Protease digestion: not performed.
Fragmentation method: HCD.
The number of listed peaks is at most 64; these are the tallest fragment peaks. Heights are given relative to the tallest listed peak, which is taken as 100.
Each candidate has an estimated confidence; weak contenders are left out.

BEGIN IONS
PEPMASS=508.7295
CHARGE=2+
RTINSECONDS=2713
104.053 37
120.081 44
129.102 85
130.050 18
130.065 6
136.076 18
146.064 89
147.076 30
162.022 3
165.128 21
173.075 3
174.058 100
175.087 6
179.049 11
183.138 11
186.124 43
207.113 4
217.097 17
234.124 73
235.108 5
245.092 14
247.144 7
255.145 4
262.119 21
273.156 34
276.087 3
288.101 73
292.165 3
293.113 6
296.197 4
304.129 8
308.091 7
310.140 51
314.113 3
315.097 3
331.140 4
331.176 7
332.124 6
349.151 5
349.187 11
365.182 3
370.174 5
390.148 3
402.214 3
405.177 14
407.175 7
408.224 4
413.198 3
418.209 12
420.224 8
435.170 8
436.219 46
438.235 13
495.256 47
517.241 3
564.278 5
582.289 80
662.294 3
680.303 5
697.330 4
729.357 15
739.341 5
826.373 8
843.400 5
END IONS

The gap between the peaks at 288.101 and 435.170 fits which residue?
Subtraction gives 147.069, which matches the residue mass of phenylalanine (F) (147.068).

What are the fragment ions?
y1 +Q: 147.076
y2 +Y: 310.140
y3 +K: 438.235
y4 +G: 495.256
y5 +S: 582.289
y6 +F: 729.357
y6 2+: 365.182
y7 +N: 843.400
b1 +[Acetyl]-M: 174.058
b2 +N: 288.101
b3 +F: 435.170
y1-NH3: 130.050
y2-NH3: 293.113
y3-H2O: 420.224
y5-H2O: 564.278
y7-NH3: 826.373
y7-H2O 2+: 413.198
a1: 146.064
a3: 407.175
internal GK: 186.124
internal FS-CO: 207.113
internal FS-H2O: 217.097
internal NF-CO: 234.124
internal FS: 235.108
internal SGK-H2O: 255.145
internal NF: 262.119
internal SGK: 273.156
internal KY: 292.165
internal NFS-H2O: 331.140
internal NFS: 349.151
internal GKY: 349.187
internal SGKY: 436.219
immonium M: 104.053
immonium F: 120.081
immonium Y: 136.076

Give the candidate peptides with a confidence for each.
[Acetyl]-MNFSGKYQ
Confidence in the match: secure

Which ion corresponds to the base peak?
That's b1 at m/z 174.058, in other words the first residue (M), charge 1+.

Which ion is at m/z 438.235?
m/z 438.235 is identified as y3, representing the last 3 residues (KYQ), charge 1+.